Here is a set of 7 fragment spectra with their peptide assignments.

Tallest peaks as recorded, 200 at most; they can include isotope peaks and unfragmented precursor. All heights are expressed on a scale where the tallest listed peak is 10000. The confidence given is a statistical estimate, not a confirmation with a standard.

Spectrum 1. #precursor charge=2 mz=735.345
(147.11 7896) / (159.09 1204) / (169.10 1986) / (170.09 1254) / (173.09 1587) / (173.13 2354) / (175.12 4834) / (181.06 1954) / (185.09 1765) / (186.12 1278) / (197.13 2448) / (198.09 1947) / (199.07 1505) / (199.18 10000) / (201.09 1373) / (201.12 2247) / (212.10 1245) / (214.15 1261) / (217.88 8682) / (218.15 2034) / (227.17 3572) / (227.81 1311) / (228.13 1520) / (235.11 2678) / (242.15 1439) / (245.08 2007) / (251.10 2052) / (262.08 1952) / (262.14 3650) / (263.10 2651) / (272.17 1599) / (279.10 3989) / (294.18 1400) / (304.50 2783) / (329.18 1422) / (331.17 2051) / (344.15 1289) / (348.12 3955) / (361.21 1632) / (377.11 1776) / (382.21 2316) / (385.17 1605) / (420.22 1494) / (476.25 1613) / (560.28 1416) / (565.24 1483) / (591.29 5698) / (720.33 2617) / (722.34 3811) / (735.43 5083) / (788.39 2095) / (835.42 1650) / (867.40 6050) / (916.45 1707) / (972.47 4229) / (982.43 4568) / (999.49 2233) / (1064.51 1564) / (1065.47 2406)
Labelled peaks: 147.11: y1 +K | 262.14: y2 +D | 361.21: y3 +V | 591.29: y5 +TE | 720.33: y6 +E | 867.40: y7 +F | 982.43: y8 +D | 565.24: y9^2+ +M[Oxidation] | 227.17: b2 +IL | 1065.47: y9-CH4SO | 199.18: a2 | 377.11: NM[Oxidation]D internal
Candidate: ILNM[Oxidation]DFETEVDK (firm, 99%)
Theoretical neutral mass: 1468.6756 Da
Matched intensity: 33%

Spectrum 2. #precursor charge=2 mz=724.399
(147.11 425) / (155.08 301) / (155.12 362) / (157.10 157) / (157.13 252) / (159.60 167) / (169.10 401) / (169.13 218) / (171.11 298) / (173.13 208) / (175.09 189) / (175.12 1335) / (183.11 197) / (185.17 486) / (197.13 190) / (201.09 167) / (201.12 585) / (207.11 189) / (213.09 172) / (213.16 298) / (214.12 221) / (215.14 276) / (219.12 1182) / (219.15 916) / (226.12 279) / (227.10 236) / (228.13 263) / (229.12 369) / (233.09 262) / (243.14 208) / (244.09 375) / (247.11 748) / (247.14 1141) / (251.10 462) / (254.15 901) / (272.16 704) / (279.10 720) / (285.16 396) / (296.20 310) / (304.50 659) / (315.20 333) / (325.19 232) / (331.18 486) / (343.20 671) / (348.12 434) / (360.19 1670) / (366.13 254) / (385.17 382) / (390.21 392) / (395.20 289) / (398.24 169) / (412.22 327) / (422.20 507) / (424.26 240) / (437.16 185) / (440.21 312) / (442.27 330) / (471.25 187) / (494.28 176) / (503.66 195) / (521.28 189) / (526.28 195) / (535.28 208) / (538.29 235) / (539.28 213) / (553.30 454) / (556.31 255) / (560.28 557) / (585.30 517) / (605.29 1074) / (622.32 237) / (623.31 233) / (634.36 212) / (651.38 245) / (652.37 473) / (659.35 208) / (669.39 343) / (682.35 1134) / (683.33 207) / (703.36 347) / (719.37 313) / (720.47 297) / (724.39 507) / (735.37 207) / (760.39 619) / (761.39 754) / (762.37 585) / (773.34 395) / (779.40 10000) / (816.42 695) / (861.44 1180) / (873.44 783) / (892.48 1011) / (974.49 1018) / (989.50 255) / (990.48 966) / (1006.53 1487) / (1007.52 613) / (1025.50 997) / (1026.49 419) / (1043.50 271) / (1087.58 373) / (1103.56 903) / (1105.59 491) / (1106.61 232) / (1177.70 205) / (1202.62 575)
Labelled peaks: 175.12: y1 +R | 585.30: y5 | 682.35: y6 +P | 779.40: y7 +P | 390.21: y7^2+ | 892.48: y8 +I | 1006.53: y9 +N | 1105.59: y10 +V | 553.30: y10^2+ | 272.16: b3 +GTL | 343.20: b4 +A | 442.27: b5 +V | 556.31: b6 +N | 669.39: b7 +I | 761.39: y7-H2O | 762.37: y7-NH3 | 989.50: y9-NH3 | 1087.58: y10-H2O | 254.15: b3-H2O | 325.19: b4-H2O | 424.26: b5-H2O | 538.29: b6-H2O | 539.28: b6-NH3 | 651.38: b7-H2O | 652.37: b7-NH3 | 315.20: a4 | 171.11: AV internal | 197.13: TL-H2O internal | 214.12: VN internal | 215.14: TL internal | 228.13: NI internal | 285.16: AVN internal | 605.29: PPPPTD internal
Candidate: GTLAVNIPPPPTDR (firm, 98%)
Theoretical neutral mass: 1446.7831 Da
Matched intensity: 45%

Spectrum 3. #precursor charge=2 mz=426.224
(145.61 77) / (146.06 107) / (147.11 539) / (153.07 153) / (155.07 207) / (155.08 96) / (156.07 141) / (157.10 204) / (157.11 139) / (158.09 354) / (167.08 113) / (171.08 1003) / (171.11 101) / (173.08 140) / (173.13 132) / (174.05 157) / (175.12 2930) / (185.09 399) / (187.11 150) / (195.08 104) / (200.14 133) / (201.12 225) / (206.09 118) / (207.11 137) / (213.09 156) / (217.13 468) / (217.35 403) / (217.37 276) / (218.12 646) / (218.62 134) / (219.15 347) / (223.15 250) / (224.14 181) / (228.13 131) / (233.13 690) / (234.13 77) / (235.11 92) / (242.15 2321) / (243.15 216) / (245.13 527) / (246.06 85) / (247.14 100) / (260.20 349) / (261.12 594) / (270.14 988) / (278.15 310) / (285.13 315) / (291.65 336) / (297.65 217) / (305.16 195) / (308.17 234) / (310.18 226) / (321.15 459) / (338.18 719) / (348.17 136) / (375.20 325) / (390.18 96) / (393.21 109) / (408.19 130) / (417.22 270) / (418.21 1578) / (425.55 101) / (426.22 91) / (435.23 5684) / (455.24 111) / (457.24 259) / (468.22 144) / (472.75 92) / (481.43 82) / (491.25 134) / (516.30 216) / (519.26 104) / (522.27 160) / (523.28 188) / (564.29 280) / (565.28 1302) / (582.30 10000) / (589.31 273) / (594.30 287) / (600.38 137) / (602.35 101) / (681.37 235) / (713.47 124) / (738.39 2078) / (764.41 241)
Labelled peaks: 175.12: y1 +R | 338.18: y2 +Y | 435.23: y3 +P | 582.30: y4 +F | 291.65: y4^2+ | 681.37: y5 +V | 738.39: y6 +G | 171.08: b2 +[Acetyl]-AG | 270.14: b3 +V | 157.11: y1-H2O | 158.09: y1-NH3 | 321.15: y2-NH3 | 417.22: y3-H2O | 418.21: y3-NH3 | 564.29: y4-H2O | 565.28: y4-NH3 | 153.07: b2-H2O | 242.15: a3 | 157.10: GV internal | 217.13: FP-CO internal | 219.15: VF-CO internal | 233.13: PY-CO internal | 245.13: FP internal | 247.14: VF internal | 261.12: PY internal | 408.19: FPY internal | 234.13: PY-CO internal iso1 | 243.15: a3 iso1
Candidate: [Acetyl]-AGVFPYR (firm, 99%)
Theoretical neutral mass: 850.4337 Da
Matched intensity: 76%

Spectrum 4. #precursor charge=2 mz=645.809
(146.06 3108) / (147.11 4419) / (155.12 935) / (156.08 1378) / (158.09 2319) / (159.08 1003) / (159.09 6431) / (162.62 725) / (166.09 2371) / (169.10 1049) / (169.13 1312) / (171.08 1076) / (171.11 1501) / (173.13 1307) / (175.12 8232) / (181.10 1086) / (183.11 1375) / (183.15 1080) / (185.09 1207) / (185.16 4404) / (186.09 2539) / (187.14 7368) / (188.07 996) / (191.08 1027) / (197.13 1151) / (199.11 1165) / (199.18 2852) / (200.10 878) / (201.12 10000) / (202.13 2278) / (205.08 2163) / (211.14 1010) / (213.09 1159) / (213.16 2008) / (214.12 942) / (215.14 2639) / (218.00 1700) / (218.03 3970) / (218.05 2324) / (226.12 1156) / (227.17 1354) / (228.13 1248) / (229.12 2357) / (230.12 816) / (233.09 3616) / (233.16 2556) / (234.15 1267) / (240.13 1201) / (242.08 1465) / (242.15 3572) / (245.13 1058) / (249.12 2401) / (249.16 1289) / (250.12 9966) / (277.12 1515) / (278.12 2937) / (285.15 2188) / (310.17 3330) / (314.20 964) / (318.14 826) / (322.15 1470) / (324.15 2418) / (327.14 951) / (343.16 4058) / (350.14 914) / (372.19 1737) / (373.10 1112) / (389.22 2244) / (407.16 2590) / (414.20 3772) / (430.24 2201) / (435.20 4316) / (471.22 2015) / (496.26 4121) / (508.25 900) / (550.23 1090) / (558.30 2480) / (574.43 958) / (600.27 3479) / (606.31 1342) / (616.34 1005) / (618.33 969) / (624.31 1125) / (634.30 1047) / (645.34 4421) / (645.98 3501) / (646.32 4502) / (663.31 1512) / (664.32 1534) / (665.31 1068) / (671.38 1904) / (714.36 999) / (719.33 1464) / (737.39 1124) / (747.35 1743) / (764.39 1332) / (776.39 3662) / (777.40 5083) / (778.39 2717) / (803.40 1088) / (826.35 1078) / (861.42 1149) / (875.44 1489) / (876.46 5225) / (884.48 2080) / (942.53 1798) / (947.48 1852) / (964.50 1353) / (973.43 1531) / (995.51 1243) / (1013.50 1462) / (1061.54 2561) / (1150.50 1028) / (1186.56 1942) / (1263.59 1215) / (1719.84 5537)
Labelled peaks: 147.11: y1 +K | 310.17: y2 +Y | 496.26: y3 +W | 624.31: y4 +Q | 737.39: y5 +L | 884.48: y6 +F | 1013.50: y7 +E | 278.12: b2 +NY | 407.16: b3 +E | 995.51: y7-H2O | 250.12: a2 | 159.09: imm(W)
Candidate: NYEFLQWYK (firm, 99%)
Theoretical neutral mass: 1289.6081 Da
Matched intensity: 16%

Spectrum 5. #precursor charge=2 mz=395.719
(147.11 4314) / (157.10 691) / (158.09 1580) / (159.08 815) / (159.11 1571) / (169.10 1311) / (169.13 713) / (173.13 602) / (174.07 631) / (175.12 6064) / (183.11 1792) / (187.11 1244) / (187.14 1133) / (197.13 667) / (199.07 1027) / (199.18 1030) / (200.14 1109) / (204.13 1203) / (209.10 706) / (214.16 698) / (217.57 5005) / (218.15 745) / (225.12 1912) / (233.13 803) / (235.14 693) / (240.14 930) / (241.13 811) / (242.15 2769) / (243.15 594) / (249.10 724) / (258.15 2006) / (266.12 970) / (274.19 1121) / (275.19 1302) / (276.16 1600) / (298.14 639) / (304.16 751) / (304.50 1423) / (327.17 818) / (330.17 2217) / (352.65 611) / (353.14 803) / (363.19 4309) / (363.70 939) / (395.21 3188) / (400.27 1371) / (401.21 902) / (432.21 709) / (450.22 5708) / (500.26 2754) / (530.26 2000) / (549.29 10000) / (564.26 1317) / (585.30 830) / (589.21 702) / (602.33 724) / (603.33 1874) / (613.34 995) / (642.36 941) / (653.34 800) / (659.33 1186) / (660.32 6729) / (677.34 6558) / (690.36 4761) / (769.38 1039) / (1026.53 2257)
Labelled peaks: 147.11: y1 +K | 276.16: y2 +E | 363.19: y3 +S | 450.22: y4 +S | 549.29: y5 +V | 677.34: y6 +Q | 242.15: b2 +IQ | 258.15: y2-H2O | 432.21: y4-H2O | 659.33: y6-H2O | 660.32: y6-NH3 | 330.17: y6-H2O^2+ | 225.12: b2-NH3 | 214.16: a2 | 159.11: VS-CO internal | 169.10: VS-H2O internal | 187.11: VS internal | 243.15: b2 iso1
Candidate: IQVSSEK (firm, 99%)
Theoretical neutral mass: 789.4232 Da
Matched intensity: 46%

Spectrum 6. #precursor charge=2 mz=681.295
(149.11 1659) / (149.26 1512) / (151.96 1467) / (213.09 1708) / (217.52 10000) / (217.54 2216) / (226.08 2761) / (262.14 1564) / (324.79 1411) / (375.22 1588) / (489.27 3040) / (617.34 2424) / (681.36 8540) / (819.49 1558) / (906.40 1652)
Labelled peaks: 262.14: y2 +DK | 375.22: y3 +L | 489.27: y4 +N | 226.08: b2-NH3
Candidate: QNENEEENLDK (good, 90%)
Theoretical neutral mass: 1360.5743 Da
Matched intensity: 21%

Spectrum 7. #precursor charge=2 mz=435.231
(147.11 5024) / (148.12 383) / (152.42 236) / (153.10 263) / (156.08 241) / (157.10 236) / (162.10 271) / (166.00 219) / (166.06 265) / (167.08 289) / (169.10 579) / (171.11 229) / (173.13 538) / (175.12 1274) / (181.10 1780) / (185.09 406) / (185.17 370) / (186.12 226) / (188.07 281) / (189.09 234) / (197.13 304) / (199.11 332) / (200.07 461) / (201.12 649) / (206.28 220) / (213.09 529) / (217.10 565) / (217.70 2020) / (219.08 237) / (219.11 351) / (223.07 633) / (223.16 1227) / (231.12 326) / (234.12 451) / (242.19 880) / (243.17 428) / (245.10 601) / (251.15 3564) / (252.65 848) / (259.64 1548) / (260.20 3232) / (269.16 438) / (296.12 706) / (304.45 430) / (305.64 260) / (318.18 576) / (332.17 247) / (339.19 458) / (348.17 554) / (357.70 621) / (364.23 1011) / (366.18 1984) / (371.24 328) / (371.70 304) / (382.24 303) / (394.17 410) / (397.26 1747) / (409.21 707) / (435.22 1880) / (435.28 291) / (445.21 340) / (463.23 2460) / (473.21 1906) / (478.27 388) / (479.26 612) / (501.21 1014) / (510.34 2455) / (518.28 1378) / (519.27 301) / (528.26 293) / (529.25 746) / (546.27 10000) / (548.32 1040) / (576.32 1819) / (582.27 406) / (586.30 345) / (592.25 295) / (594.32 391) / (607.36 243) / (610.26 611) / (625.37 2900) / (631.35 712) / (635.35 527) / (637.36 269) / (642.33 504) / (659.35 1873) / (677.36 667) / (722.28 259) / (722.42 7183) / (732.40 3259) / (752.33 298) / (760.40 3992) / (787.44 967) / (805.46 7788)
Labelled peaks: 147.11: y1 +K | 260.20: y2 +L | 397.26: y3 +H | 510.34: y4 +L | 625.37: y5 +D | 722.42: y6 +P | 245.10: b2 +M[Oxidation]P | 473.21: b4 +DL | 610.26: b5 +H | 305.64: b5^2+ | 242.19: y2-H2O | 243.17: y2-NH3 | 607.36: y5-H2O | 181.10: b2-CH4SO | 296.12: b3-CH4SO | 409.21: b4-CH4SO | 546.27: b5-CH4SO | 592.25: b5-H2O | 659.35: b6-CH4SO | 217.10: a2 | 445.21: a4 | 582.27: a5 | 364.23: LHL internal | 366.18: DLH internal | 463.23: PDLH internal | 479.26: DLHL internal | 576.32: PDLHL internal | 148.12: y1 iso1
Candidate: M[Oxidation]PDLHLK (firm, 99%)
Theoretical neutral mass: 868.4477 Da
Matched intensity: 50%

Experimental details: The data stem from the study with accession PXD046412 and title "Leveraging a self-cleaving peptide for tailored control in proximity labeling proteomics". Organism(s): Homo sapiens. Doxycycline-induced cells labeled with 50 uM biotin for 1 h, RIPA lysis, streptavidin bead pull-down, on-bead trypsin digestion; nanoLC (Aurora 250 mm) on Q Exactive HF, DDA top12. Protein cleavage by trypsin. Mass spectrometer: Q Exactive HF. Charge deconvolution was applied to those fragments whose charge was readable.